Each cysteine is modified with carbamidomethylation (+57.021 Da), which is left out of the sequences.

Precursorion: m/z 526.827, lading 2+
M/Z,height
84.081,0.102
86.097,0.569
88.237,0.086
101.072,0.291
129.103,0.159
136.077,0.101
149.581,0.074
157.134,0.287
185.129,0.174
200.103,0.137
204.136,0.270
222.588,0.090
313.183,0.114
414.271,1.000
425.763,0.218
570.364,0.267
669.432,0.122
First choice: IAQAVGVPLGK (99%)
Chemical formula: C48H85N13O13
Backbone bonds with an ion: 5 of 10
From protein: Putative ribose-phosphate pyrophosphokinase 2 (prs2, P65241)
Residues: 22-32
Taxon: Streptococcus pneumoniae
Annotation:
414.271 y4
86.097 immonium L/I
101.072 immonium Q
157.134 a2
204.136 y2
570.364 y6
185.129 b2
129.103 y1-H2O
200.103 int. AQ
669.432 y7
84.081 immonium K-NH3

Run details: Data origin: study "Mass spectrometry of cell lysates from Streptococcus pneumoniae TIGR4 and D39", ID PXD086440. The study's record names Streptococcus pneumoniae TIGR4 and Streptococcus pneumoniae D39. Conditions of this sample: strain: TIGR4; genotype: wild type; material: cell lysate; extract: size-exclusion fractions 4-5, >10 kDa, SDS-PAGE band. The protein sample was treated with trypsin for digestion. The spectra were recorded on Q Exactive HF.